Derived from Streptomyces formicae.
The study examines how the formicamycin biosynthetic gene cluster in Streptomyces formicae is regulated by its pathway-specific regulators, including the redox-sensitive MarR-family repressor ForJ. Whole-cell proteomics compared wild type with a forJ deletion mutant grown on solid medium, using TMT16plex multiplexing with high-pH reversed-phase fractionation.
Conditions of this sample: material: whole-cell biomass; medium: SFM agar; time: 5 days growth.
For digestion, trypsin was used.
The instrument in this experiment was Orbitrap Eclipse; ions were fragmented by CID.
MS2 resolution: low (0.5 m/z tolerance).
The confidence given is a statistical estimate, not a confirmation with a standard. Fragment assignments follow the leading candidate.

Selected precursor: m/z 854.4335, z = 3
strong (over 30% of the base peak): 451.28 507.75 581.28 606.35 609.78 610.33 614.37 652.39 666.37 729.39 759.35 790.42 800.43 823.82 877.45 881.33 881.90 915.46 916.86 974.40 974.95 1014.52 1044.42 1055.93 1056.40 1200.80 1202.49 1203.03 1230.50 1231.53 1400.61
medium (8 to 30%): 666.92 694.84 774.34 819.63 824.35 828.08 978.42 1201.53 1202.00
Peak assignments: y1 at 451.28, y2 at 614.37, y3 at 729.39, y4 at 800.43, y5 at 915.46, y6 at 1044.42, y8 at 1230.50, y10 at 1400.61, y11^2 at 774.34, y15^2 at 978.42, b2 at 606.35, b4 at 790.42, b5 at 877.45, b6 at 1014.52, b6^2 at 507.75, b7^2 at 581.28, b8^2 at 609.78, b9^2 at 666.37, b10^2 at 694.84, b11^2 at 759.35, b12^2 at 823.82, b13^2 at 881.90, b14^2 at 916.86, b15^2 at 974.95, b16^2 at 1055.93, y8 iso1 at 1231.53
Call: [TMTpro]-WDLASHFGIGEEDADYK[TMTpro], probability 99%
Monoisotopic mass: 2560.2731 Da
Share of listed intensity explained: 71%
Cleavages seen: 14 of 16
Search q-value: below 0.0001
Source protein: 2OG-Fe dioxygenase family protein (KY5_4561, A0A291QD02)
Protein's organism: Streptomyces formicae
Residues whose order the peaks leave open: W1-D2, L3-A4